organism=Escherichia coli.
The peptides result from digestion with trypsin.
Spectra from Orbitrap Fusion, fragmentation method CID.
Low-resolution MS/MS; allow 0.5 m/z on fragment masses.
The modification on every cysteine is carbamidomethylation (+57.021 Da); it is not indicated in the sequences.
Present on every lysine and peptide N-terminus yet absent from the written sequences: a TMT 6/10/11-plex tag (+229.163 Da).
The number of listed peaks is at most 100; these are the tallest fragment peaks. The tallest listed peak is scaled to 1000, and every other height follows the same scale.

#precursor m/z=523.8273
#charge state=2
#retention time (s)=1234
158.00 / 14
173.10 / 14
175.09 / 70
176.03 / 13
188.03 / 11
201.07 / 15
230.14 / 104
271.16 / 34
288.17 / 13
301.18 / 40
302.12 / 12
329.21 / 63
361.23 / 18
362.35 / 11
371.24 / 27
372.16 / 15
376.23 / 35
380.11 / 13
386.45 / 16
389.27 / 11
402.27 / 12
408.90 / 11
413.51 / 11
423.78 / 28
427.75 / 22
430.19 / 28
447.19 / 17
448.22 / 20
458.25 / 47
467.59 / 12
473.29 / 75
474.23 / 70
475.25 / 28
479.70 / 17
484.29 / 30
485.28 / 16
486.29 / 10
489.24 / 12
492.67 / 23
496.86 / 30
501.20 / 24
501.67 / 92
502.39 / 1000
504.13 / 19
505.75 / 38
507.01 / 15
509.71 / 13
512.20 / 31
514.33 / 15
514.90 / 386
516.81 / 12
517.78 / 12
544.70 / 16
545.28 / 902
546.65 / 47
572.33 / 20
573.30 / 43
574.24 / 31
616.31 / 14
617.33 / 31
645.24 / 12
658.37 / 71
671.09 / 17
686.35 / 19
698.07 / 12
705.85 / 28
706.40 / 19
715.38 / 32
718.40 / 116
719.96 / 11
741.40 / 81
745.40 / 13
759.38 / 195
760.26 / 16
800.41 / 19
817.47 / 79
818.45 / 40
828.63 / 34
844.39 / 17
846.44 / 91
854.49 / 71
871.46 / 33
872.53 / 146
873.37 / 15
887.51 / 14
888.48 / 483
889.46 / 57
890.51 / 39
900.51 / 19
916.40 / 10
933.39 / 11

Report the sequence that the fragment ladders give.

The precursor ion (m/z 523.8273, charge 2+) has a neutral mass of 1045.640 Da.

y-ion ladder, read starting at the C-terminus, from H2O plus a proton (19.018):
y1 175.09: +156.07 = R
y(n) 502.39: +327.30 = an unresolved gap
y(n) 617.33: +114.94 = D
y(n) 718.40: +101.07 = T
From: last y ion; to: whole peptide (MH+); difference: 328.25 = V with the terminal +229.16

The b series is read from the N-terminus and starts from a proton (1.007):
b1 329.21: +328.20 = V with the terminal +229.16
b2 430.19: +100.98 = T
b3 545.28: +115.09 = D
b4 658.37: +113.09 = L/I
b5 759.38: +101.01 = T
b6 872.53: +113.15 = L/I
From the last b ion to the whole peptide (MH+, less water): 156.11 = R

The match is the peptide VTDLTLR. Its calculated mass is 1045.633 Da. The steps do not tell L from I, so the letters chosen there are not shown by the ladders.

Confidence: very strong
Ions assigned: {"175.09": "y1", "271.16": "y2-NH3", "301.18": "a1", "329.21": "b1", "371.24": "y3-H2O", "430.19": "b2", "484.29": "y4-H2O", "502.39": "y4", "514.90": "prec-H2O++", "545.28": "b3", "617.33": "y5", "658.37": "b4", "718.40": "y6", "741.40": "b5-H2O", "759.38": "b5", "760.26": "b5 isotope", "854.49": "b6-H2O", "872.53": "b6", "873.37": "b6 isotope"}